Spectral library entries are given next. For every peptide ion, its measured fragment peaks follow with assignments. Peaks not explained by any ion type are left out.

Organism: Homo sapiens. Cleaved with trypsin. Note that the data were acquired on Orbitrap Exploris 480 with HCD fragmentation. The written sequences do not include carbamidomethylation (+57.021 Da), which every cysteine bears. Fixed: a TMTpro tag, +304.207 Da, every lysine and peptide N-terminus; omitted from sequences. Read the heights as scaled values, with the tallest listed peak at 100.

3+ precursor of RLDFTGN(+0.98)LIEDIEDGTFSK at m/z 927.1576
120.080|34% = F immonium;
305.214|14% = whole tag;
345.216|11% = b3++;
451.319|47% = y1;
538.351|41% = y2;
555.298|66% = b7++;
611.840|26% = b8++;
668.382|21% = b9++;
685.419|40% = y3;
689.424|13% = b3;
732.903|17% = b10++;
786.466|11% = y4;
790.416|100% = b11++;
843.487|28% = y5;
846.958|8% = b12++;
911.482|7% = b13++;
958.515|18% = y6;
968.993|11% = b14++;
1087.551|15% = y7;
1109.588|23% = b7;
1222.672|12% = b8;
1579.826|17% = b11
Conf.: fairly high

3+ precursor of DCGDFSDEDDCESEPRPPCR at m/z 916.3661
112.087|19% = R-NH3 immonium;
120.081|20% = F immonium;
175.119|67% = y1;
305.214|23% = whole tag;
391.708|77% = y6++;
420.240|35% = b1;
499.746|22% = y8++;
512.228|18% = y4-NH3;
529.254|89% = y4;
644.281|100% = y10++;
701.796|61% = y11++;
752.321|63% = b4;
759.309|17% = y12++;
765.381|62% = y6-NH3;
782.407|47% = y6;
823.829|53% = y13++;
899.392|27% = b5;
981.455|22% = y8-NH3;
998.395|44% = y16++;
1101.449|17% = b7;
1164.430|35% = y19++
Conf.: high

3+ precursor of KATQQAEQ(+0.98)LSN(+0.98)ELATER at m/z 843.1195
175.119|49% = y1;
305.214|16% = whole tag;
404.779|10% = b2++;
455.305|9% = b3++;
476.245|10% = y4;
519.331|8% = b4++;
583.362|31% = b5++;
589.330|20% = y5;
618.879|20% = b6++;
683.402|22% = b7++;
718.372|100% = y6;
747.924|31% = b8++;
804.463|18% = b9++;
815.388|8% = y7-H2O;
833.398|27% = y7;
837.116|12% = precursor-H2O+++;
847.979|9% = b10++;
905.490|16% = b11++;
920.431|35% = y8;
1033.514|19% = y9;
1162.562|13% = y10;
1291.603|15% = y11;
1362.634|15% = y12
Conf.: high

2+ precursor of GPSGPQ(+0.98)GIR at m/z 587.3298
158.092|28% = y1-NH3;
175.119|100% = y1;
284.124|13% = int GPQ(+0.98);
305.214|39% = whole tag;
345.224|68% = y3;
362.235|42% = b1;
546.321|13% = b3;
571.316|13% = y5;
603.341|42% = b4;
611.314|11% = y6-NH3;
812.426|33% = y8;
829.436|21% = b6;
886.457|25% = b7
Conf.: high